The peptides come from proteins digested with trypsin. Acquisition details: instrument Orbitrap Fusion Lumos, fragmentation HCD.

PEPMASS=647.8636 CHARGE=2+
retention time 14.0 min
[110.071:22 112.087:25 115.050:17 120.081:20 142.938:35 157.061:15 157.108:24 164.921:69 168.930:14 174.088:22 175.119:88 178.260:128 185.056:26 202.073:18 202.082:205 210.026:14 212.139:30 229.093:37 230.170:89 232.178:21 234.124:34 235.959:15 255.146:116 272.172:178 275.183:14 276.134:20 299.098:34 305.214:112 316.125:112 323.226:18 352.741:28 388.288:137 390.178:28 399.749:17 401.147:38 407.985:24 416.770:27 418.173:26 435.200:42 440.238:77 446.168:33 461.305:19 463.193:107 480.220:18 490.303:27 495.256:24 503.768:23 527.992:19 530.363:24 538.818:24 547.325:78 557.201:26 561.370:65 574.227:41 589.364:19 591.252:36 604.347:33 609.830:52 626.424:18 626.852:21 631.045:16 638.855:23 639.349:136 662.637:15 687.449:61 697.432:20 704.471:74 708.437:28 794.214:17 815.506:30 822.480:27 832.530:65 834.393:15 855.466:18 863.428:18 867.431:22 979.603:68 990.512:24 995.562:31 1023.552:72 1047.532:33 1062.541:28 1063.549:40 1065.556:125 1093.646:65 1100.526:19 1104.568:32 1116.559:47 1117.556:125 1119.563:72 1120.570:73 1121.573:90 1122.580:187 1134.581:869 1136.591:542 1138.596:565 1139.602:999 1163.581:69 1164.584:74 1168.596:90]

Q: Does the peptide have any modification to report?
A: Yep: a TMTpro tag on K6.

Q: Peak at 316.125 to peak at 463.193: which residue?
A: The observed gap, 147.068, agrees with the residue mass of phenylalanine (F), 147.068.

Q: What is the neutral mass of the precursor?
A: Computed: 1293.713 Da. Method: (m/z − 1.00728) × 2.

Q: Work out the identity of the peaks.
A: 202.082 = b2+, 272.172 = y2+, 639.349 = p-NH3++, 255.146 = y2-NH3+, 305.214 = intact tag, 316.125 = b3+, 463.193 = b4+, 175.119 = y1+, 547.325 = y6++, 704.471 = y3+, 1023.552 = b6+, 979.603 = y5+, 832.530 = y4+, 1093.646 = y6+, 687.449 = y3-NH3+, 435.200 = a4+, 574.227 = b5-NH3+, 591.252 = b5+, 299.098 = b3-NH3+, 604.347 = y7++, 446.168 = b4-NH3+, 995.562 = a6+, 815.506 = y4-NH3+, 390.178 = int(NFQ), 708.437 = int(FQK(+304.21)), 822.480 = int(NFQK(+304.21)), 490.303 = y5++, 416.770 = y4++, 185.056 = b2-NH3+, 112.087 = Imm-R-NH3, 157.108 = y1-H2O+, 538.818 = y6-NH3++, 638.855 = p-H2O++, 503.768 = b6-NH3++, 174.088 = a2+, 120.081 = Imm-F

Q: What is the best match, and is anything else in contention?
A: {"SNNFQK(+304.21)PR": "99%"}

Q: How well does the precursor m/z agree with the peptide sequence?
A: Calculated m/z: 647.8630; error: +0.9 ppm.

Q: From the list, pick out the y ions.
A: y1, y2, y3, y4, y5, y6 and y7.

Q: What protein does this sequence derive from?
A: Myosin-6 (Myh6, Q02566), residues 561 to 568; the same sequence is also encoded elsewhere (other genes: 1).